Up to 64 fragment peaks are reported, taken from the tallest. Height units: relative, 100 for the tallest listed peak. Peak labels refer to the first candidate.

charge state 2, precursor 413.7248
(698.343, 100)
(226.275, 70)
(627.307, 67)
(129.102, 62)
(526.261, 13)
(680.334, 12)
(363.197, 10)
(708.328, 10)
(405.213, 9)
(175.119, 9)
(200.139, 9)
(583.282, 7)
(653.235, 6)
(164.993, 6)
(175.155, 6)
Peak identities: 175.119 = y1 | 200.139 = b2 | 363.197 = y3 | 405.213 = precursor-NH3++ | 526.261 = y4 | 627.307 = y5 | 680.334 = y6-H2O | 698.343 = y6
Putative peptide: KATYTSR (99%)
PTMs: none; Molecular formula: C35H59N11O12; Calculated mass: 825.4345 Da; Backbone bonds with an ion: 5 of 6; From protein: Uncharacterized protein (CHLRE_06g300800v5, A8INR7); Observed mass: 825.435 Da; Order not shown by the fragments: T5-S6

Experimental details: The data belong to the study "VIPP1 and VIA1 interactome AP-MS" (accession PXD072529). Organisms in this study: Synechocystis sp. PCC 6803 and Chlamydomonas reinhardtii. The peptides result from digestion with trypsin. Spectra were acquired by HCD fragmentation.